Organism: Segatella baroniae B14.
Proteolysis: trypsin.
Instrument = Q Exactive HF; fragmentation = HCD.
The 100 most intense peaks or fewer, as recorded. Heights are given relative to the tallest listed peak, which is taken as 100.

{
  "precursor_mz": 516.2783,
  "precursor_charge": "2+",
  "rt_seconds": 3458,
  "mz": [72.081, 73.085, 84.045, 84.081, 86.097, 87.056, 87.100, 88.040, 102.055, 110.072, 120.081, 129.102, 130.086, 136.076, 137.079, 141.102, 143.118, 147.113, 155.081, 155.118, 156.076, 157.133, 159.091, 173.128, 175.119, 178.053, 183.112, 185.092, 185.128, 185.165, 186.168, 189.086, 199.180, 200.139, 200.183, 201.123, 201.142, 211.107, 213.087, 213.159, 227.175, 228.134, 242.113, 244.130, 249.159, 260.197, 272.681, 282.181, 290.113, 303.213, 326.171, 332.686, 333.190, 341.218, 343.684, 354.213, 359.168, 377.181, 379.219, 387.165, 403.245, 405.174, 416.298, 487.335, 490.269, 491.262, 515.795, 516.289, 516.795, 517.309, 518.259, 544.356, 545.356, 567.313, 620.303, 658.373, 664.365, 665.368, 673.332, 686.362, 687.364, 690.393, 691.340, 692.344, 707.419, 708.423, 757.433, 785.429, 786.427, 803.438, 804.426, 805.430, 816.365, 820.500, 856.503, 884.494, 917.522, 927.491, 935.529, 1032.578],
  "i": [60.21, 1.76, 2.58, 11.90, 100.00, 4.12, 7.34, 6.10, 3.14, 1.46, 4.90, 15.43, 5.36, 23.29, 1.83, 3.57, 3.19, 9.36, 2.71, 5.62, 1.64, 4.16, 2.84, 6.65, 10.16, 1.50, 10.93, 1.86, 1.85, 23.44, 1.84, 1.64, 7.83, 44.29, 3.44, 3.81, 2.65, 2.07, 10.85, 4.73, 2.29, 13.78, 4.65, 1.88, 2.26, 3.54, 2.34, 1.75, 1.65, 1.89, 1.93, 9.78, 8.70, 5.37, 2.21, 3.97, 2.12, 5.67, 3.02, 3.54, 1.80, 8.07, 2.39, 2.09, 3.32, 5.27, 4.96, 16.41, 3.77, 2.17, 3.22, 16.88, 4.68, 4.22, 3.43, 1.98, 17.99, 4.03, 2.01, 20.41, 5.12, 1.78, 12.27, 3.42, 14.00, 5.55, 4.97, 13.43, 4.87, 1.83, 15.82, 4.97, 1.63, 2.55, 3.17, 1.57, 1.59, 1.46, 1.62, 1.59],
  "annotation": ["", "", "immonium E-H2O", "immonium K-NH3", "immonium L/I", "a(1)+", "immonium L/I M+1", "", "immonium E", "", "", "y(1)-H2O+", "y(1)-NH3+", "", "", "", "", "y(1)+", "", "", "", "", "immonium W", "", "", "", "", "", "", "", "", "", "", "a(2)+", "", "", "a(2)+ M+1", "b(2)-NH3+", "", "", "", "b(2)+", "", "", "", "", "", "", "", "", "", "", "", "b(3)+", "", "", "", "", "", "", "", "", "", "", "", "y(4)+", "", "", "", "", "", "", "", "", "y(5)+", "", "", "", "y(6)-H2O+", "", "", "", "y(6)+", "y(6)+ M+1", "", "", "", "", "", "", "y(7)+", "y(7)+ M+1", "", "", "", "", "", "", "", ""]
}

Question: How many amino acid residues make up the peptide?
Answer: A total of 9 residues.

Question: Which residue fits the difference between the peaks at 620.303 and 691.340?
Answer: The match is alanine (A): gap 71.037, residue mass 71.037.

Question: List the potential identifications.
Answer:
1. NLLAEGTWK [0.99]
Probable second peptide in the scan: VINLDKESEPDIYGAIKR/4 at m/z 515.78, with y(1)+ 175.12, b(2)+ 213.16, y(2)+ 303.21, y(3)+ 416.30, y(4)+ 487.34, y(5)+ 544.36, y(6)+ 707.42, y(7)+ 820.50, y(8)+ 935.53, y(9)+ 1032.58